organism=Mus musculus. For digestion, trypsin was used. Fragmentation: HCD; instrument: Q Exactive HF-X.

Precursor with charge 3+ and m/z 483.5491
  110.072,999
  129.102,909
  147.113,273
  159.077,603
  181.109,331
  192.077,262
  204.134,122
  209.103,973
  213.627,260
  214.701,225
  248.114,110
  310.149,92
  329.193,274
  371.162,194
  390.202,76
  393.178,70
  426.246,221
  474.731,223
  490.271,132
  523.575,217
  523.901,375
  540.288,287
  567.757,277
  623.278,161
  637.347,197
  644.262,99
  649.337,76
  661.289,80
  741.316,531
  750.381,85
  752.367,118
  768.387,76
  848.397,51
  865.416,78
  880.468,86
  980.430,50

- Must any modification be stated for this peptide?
  No, none to report.

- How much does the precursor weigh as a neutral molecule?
  1447.625 Da, where the mass equals 3 times (m/z − 1.00728).

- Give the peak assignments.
  - y1+, 147.113
- y3+, 390.202
- y5+, 649.337
- y6+, 750.381
- y7+, 865.416
- y8+, 980.430
- y10++, 567.757
- y1-H2O+, 129.102
- y7-NH3+, 848.397
- y11-NH3++, 623.278
- a2+, 159.077

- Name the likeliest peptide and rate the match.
  DAQGPDDTKMNEK (very high)

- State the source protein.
  Sister chromatid cohesion protein PDS5 homolog B (Pds5b, Q4VA53), residues 1052 to 1064.

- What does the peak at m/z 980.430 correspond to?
  Identity of m/z 980.430: y8+ - the last 8 residues (DDTKMNEK), charge 1+.

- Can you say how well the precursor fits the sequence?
  Theoretical m/z 483.5489; mass error +0.4 ppm.